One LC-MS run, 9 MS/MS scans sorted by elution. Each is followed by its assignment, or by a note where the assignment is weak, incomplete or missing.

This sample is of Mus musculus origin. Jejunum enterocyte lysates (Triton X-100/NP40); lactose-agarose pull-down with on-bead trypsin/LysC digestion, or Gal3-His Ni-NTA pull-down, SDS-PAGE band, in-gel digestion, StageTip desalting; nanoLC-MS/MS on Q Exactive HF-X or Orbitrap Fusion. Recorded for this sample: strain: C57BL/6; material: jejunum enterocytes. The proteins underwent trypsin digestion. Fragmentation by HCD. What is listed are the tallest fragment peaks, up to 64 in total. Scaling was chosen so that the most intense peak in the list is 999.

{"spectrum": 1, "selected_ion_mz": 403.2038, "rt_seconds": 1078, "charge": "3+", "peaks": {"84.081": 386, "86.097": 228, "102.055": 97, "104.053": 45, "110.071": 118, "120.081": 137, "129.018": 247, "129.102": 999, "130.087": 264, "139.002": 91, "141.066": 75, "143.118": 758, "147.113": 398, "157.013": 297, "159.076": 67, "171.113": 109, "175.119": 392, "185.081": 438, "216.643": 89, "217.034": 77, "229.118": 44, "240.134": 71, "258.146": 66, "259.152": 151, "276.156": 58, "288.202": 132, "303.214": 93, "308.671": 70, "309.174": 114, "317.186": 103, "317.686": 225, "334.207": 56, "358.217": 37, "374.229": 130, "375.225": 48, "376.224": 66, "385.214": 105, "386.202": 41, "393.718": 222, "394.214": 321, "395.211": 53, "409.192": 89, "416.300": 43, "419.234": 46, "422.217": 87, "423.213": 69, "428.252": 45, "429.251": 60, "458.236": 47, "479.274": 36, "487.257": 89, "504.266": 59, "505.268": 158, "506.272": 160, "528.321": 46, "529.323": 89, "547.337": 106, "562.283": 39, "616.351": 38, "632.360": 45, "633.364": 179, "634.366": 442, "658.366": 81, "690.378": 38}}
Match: GEM(+15.99)AIKDAQTK
Reliability: good, 90%
Mods: oxidation on M3 | Precursor error: -1.5 ppm | Bond coverage: 4 of 10 | Observed mass: 1206.590 Da | Order not fixed by the main ion series: G1-I5, D7-A8, Q9-T10
Assignments: Imm-K-NH3 = 84.081; Imm-L/I = 86.097; Imm-E = 102.055; Imm-M = 104.053; y1-H2O = 129.102; y1-NH3 = 130.087; y1 = 147.113; a2 = 159.076; y3 = 376.224; y7-NH3++ = 393.718; y4-H2O = 429.251; y5 = 562.283; y6 = 690.378

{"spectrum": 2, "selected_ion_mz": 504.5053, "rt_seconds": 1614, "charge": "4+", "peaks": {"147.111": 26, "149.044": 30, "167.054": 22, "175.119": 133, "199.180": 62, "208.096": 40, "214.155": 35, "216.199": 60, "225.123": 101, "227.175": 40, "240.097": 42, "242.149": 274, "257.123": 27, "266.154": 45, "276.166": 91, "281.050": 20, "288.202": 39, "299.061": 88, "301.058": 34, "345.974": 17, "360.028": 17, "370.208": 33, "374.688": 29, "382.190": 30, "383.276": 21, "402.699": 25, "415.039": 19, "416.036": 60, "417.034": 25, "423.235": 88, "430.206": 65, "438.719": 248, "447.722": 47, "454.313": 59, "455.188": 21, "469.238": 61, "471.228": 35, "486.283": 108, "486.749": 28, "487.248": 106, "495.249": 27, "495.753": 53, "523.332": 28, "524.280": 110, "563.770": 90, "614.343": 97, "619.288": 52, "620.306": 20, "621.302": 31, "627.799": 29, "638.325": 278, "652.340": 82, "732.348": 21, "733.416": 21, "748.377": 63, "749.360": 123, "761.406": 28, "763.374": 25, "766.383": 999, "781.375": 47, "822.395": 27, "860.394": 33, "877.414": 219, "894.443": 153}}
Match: RLIAC(+57.02)FQGQHGTDAERR
Reliability: good, 90%
Mods: carbamidomethylation on C5 | Precursor error: +0.3 ppm | Bond coverage: 10 of 16 | Observed mass: 2013.992 Da | Order not fixed by the main ion series: G8-Q9, G11-D13, A14-R16
Assignments: y1 = 175.119; y4++ = 266.154; b3 = 383.276; y7++ = 402.699; b4 = 454.313; y8++ = 471.228; y10++ = 563.770; b5 = 614.343; y11-NH3++ = 619.288; y16+++ = 620.306; y11++ = 627.799; a6 = 733.416; b6 = 761.406

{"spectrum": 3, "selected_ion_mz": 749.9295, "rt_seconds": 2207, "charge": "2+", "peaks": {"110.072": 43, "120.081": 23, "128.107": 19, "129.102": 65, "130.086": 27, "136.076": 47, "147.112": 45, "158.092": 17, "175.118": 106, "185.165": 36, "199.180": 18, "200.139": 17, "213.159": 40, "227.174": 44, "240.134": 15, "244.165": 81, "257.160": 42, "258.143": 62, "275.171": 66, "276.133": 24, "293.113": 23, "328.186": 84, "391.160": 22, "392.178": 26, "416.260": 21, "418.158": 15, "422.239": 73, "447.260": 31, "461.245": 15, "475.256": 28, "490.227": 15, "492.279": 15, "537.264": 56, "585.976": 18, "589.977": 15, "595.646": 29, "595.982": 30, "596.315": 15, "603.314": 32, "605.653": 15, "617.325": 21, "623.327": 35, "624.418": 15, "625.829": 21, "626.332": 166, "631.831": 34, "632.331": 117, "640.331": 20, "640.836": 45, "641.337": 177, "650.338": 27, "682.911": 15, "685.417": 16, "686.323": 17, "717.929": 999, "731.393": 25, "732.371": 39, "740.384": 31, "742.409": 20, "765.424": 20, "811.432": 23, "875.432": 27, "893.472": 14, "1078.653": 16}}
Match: LLVAARPTAVNM(+15.99)AR
Reliability: tentative, 60%
Observed mass: 1497.844 Da
Assignments: y1-NH3 = 158.092; y1 = 175.118; a2 = 199.180; b2 = 227.174; b6 = 624.418; prec-CH4SO++ = 717.929; y8 = 875.432

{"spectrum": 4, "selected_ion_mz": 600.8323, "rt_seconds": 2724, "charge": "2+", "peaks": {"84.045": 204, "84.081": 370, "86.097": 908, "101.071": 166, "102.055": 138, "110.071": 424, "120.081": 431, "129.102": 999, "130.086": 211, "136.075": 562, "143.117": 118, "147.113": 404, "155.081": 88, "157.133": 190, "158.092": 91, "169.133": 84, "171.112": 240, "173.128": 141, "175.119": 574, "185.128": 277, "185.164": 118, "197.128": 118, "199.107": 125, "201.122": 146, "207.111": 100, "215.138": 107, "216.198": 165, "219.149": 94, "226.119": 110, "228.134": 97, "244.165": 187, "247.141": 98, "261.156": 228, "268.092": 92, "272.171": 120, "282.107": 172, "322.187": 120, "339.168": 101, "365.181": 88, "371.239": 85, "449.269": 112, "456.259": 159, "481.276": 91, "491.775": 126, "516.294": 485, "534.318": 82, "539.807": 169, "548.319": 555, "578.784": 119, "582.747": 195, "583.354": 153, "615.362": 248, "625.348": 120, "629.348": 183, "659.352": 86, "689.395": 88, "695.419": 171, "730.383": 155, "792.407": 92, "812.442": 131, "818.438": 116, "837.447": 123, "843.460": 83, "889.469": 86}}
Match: none found
Observed mass: 1199.650 Da

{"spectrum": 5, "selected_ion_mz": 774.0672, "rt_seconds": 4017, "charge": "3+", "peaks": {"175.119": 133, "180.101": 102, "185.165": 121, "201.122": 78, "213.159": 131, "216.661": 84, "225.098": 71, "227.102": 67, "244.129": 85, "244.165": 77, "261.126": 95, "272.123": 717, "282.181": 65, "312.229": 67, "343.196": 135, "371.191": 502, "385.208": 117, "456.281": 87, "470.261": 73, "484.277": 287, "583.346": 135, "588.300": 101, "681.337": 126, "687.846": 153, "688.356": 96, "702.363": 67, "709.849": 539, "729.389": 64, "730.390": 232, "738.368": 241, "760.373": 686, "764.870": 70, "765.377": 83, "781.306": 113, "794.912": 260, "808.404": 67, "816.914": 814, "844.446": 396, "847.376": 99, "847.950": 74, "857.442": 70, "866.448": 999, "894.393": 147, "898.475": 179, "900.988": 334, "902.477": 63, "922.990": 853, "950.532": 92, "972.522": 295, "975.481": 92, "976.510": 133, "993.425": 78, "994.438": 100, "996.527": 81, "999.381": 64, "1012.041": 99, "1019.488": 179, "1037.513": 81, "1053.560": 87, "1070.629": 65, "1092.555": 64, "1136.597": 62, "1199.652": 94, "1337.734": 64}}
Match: GRDPTSESYKEDAELLLQIR
Reliability: tentative, 45%
Observed mass: 2319.180 Da
Assignments: y1 = 175.119; b9 = 993.425; y17++ = 996.527; y9 = 1070.629; y10 = 1199.652

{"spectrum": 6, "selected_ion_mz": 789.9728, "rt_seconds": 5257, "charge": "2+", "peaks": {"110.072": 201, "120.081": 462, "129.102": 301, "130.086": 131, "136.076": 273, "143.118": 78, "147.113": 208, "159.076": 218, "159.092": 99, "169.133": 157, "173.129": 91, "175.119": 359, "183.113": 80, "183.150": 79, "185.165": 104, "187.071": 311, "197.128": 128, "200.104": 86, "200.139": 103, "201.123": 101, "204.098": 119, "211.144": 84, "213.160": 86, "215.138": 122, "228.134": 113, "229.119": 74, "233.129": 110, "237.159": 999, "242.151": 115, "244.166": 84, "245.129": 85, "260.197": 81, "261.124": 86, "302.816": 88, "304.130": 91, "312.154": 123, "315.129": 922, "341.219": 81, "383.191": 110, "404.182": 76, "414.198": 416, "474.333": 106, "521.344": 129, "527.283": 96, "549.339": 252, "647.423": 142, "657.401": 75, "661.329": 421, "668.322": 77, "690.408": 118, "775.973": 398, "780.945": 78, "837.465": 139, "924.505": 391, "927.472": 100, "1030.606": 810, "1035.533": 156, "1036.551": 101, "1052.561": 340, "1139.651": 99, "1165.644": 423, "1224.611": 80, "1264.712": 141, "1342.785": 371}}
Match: unidentified
Observed mass: 1577.931 Da

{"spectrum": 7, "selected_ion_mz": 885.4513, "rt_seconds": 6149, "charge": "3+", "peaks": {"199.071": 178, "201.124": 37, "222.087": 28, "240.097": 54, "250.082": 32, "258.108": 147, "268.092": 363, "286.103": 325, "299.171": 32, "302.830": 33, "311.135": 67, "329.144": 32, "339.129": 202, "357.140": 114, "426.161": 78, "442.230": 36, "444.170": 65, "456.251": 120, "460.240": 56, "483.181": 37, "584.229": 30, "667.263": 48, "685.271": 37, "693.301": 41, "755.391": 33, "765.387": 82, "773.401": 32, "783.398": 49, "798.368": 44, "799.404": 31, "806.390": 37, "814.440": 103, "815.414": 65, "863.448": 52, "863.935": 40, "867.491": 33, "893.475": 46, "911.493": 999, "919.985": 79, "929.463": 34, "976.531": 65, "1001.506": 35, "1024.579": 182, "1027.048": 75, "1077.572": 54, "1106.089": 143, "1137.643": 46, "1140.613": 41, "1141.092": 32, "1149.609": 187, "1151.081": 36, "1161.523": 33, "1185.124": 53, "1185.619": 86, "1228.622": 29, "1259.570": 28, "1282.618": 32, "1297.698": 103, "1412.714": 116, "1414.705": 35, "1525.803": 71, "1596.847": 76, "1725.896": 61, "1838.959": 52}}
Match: no confident match
Observed mass: 2653.332 Da

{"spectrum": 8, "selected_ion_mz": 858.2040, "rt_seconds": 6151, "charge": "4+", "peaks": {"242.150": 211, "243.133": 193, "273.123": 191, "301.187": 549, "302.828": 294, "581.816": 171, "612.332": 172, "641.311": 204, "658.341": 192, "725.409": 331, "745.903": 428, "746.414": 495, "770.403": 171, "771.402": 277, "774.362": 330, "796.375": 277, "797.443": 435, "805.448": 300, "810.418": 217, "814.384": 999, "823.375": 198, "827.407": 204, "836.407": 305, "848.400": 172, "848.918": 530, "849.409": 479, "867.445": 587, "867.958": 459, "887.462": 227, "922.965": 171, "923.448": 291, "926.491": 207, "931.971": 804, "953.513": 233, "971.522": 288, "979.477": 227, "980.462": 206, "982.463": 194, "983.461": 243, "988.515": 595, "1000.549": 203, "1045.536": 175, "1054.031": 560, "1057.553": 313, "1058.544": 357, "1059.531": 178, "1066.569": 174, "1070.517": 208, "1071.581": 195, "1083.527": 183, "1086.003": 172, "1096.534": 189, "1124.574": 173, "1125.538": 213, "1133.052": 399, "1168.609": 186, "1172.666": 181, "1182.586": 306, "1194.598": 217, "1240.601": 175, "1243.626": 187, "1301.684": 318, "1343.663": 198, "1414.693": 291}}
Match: IAEGLLQPMIVSAMLENESIQGLSGVRPTGYR
Reliability: good, 90%
Mods: none | Precursor error: +2.1 ppm | Bond coverage: 11 of 31 | Observed mass: 3428.787 Da | Order not fixed by the main ion series: I1-Q7, P8-M9, S12-A13, S19-Q21, G22-R32
Assignments: y11++ = 581.816; b7 = 725.409; y14++ = 745.903; b8-NH3 = 805.448; y15++ = 810.418; y16++ = 867.445; y8-H2O = 887.462; y17-H2O++ = 922.965; y17-NH3++ = 923.448; y17++ = 931.971; b9 = 953.513; y18++ = 988.515; y19-NH3++ = 1045.536; y19++ = 1054.031; b10 = 1066.569; y21-NH3++ = 1124.574; y21++ = 1133.052; y22++ = 1182.586

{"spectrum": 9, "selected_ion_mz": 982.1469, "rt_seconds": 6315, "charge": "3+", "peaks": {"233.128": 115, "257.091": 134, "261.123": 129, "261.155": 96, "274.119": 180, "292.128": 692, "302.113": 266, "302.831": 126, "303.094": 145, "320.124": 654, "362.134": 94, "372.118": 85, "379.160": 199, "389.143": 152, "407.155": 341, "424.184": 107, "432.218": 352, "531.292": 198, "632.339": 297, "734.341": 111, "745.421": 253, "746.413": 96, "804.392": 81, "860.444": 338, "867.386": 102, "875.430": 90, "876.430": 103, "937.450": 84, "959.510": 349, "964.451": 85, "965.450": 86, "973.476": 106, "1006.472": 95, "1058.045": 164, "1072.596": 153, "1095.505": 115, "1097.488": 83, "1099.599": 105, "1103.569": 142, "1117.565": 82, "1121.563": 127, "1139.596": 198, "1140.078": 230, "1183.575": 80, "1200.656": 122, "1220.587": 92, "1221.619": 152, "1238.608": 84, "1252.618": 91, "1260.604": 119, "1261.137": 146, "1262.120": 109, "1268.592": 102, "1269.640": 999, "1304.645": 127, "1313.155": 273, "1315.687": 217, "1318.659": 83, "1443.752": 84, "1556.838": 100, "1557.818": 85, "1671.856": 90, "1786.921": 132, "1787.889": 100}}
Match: not identified
Observed mass: 2943.419 Da